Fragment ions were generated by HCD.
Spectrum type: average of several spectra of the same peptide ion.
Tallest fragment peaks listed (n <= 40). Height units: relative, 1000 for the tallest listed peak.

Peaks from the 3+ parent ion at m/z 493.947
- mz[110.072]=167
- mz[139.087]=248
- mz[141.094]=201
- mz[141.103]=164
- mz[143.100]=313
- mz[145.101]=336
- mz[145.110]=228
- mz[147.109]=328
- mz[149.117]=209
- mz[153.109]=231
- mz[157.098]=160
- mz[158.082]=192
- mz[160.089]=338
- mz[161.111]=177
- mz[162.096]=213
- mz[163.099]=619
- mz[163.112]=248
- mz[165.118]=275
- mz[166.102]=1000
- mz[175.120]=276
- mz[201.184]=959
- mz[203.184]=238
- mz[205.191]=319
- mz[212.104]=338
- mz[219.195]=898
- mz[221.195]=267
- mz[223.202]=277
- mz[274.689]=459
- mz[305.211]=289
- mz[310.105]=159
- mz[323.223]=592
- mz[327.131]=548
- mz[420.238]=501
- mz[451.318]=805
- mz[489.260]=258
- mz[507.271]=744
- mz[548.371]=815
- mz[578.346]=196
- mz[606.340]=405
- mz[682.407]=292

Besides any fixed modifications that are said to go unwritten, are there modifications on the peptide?
Yes, the peptide carries an iTRAQ 8-plex tag on the N-terminus, deamidation on N1 and an iTRAQ 8-plex tag on K8.

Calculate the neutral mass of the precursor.
Evaluating 3 × (m/z − 1.00728) gives 1478.819 Da.

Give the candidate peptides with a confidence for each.
(+304.21)-N(+0.98)SVPNDPK(+304.21)
Certainty: 99%

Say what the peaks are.
y2^2 = 274.689 | whole tag = 305.211 | PND internal = 327.131 | b1 = 420.238 | y1 = 451.318 | b2-H2O = 489.260 | b2 = 507.271 | y2 = 548.371 | a3 = 578.346 | b3 = 606.340

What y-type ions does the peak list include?
y1 and y2.

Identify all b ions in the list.
b1, b2 and b3.

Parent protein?
Serine hydroxymethyltransferase (glyA, P0A825), residues 347 to 354.